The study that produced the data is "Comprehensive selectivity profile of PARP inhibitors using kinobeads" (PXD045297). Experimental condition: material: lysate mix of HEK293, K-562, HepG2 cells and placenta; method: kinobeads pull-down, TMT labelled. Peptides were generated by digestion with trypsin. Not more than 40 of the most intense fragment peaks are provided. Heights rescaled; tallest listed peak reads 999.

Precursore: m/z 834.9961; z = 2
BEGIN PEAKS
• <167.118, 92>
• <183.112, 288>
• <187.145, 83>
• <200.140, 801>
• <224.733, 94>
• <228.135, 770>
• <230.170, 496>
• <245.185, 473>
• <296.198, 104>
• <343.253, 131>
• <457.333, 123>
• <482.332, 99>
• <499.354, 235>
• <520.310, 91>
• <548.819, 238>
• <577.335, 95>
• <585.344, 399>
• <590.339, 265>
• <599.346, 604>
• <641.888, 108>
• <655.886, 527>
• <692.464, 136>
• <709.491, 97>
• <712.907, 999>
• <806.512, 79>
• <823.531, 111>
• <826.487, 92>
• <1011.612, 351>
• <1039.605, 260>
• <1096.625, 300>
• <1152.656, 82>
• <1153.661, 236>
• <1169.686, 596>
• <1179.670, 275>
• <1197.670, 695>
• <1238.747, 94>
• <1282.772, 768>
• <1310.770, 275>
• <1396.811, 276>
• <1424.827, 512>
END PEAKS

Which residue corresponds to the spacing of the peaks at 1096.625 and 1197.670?
Peak-to-peak difference 101.045; matches threonine (T), residue mass 101.048.

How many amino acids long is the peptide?
Residues: 13.

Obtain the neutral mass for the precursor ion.
In daltons, 1667.978, from (m/z − 1.00728) × 2.

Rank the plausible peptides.
[TMT6plex]-IRPLNSEGTLNLL, high

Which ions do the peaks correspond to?
  200.140 int(LN-CO)
  228.135 int(LN)
  230.170 cleaved tag
  245.185 y2
  343.253 b1
  482.332 b2-NH3
  499.354 b2
  520.310 b7²⁺
  548.819 b8²⁺
  590.339 b9-H2O²⁺
  599.346 b9²⁺
  655.886 b10²⁺
  692.464 b4-NH3
  709.491 b4
  712.907 b11²⁺
  806.512 b5-NH3
  823.531 b5
  826.487 precursor-NH3²⁺
  1011.612 a7
  1039.605 b7
  1096.625 b8
  1169.686 a9
  1179.670 b9-H2O
  1197.670 b9
  1282.772 a10
  1310.770 b10
  1396.811 a11
  1424.827 b11

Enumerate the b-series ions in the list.
b1, b2, b4, b5, b7, b8, b9, b10 and b11.